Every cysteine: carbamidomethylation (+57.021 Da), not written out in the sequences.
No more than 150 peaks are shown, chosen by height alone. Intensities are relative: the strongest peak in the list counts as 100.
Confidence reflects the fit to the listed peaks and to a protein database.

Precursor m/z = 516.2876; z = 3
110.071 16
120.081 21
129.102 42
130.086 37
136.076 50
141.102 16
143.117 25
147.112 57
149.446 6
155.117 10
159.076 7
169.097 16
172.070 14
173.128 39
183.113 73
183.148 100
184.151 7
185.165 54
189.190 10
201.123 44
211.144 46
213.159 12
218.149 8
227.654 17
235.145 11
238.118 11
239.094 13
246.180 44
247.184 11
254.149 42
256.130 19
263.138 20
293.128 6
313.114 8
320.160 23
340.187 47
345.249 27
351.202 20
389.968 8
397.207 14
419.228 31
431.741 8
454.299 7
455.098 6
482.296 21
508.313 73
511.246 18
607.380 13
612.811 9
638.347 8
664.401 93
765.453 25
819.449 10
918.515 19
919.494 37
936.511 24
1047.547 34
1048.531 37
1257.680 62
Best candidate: LSAPIEGNTGVYVVK - near certain
Mods: none; Precursor error: +0.5 ppm; Backbone bonds with an ion: 11 of 14; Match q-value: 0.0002; Neutral mass: 1545.841 Da; Order taken from the database: L1-S2, P4-I5, G7-N8
Fragment assignments: 129.102 y1-H2O, 130.086 y1-NH3, 136.076 immonium Y, 141.102 int AP-CO, 147.112 y1, 159.076 int SA, 169.097 int AP, 172.070 int GN, 173.128 y3++, 183.113 b2-H2O, 183.148 int PI-CO, 184.151 int PI-CO 13C, 201.123 b2, 211.144 int PI, 235.145 int VY-CO, 238.118 int SAP-H2O, 246.180 y2, 247.184 y2 13C, 254.149 b3-H2O, 256.130 int SAP, 263.138 int VY, 320.160 int GVY, 340.187 int PIE, 345.249 y3, 351.202 b4-H2O, 397.207 int PIEG, 419.228 int GVYV, 454.299 a5, 482.296 b5, 508.313 y4, 511.246 int PIEGN, 607.380 y5, 638.347 y12++, 664.401 y6, 765.453 y7, 919.494 y9-NH3, 936.511 y9, 1047.547 y10-H2O, 1048.531 y10-NH3, 1257.680 y12-H2O

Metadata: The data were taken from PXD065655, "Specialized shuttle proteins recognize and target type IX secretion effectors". The sample derives from Flavobacterium johnsoniae. Conditions of this sample: strain: CJ1827 (streptomycin-resistant derivative of ATCC 17061); material: cell lysate; medium: Casitone Yeast Extract (CYE); extract: anti-GFP co-immunoprecipitation after DSSO cross-linking. Proteolytic enzyme: trypsin. The instrument used was Q Exactive Plus. Fragments with a clear isotope pattern were recalculated as singly charged ions.